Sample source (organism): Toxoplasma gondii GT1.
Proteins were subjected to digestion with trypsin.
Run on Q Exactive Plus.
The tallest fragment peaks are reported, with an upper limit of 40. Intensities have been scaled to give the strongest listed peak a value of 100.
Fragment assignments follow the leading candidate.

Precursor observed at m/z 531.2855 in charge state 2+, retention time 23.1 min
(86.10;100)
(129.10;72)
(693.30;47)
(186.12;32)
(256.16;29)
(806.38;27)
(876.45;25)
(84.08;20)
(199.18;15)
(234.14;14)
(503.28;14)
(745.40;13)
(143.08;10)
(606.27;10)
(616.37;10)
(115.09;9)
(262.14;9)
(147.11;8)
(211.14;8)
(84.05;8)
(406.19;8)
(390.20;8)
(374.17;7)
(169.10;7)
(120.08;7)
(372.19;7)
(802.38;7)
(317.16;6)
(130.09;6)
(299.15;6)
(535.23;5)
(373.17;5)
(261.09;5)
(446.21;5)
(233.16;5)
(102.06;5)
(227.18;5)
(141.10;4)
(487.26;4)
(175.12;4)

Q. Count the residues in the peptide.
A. The peptide is 9 residues long.

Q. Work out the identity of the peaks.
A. y1 at 147.11; y2 at 262.14; y3 at 390.20; y4 at 503.28; y5 at 616.37; y6 at 745.40; y7 at 876.45; b2 at 186.12; b3 at 317.16; b4 at 446.21; y1-H2O at 129.10; y1-NH3 at 130.09; y3-H2O at 372.19; y3-NH3 at 373.17; b2-NH3 at 169.10; b3-H2O at 299.15; int. II-CO at 199.18; int. II at 227.18; int. ME at 261.09; int. MEI at 374.17; int. MEII at 487.26; immonium E-H2O at 84.05; immonium K-NH3 at 84.08; immonium L/I at 86.10; immonium E at 102.06

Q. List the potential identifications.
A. GKMEIIQDK
Confidence: confident

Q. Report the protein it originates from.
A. Hexokinase (HXK, Q969A8), residues 102 to 110.

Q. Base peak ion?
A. The m/z 86.10 peak is immonium L/I, meaning the immonium ion of leucine or isoleucine.

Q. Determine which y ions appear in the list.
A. y1, y2, y3, y4, y5, y6 and y7.

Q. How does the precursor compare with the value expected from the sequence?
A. Error -2.1 ppm vs. calculated m/z 531.2866.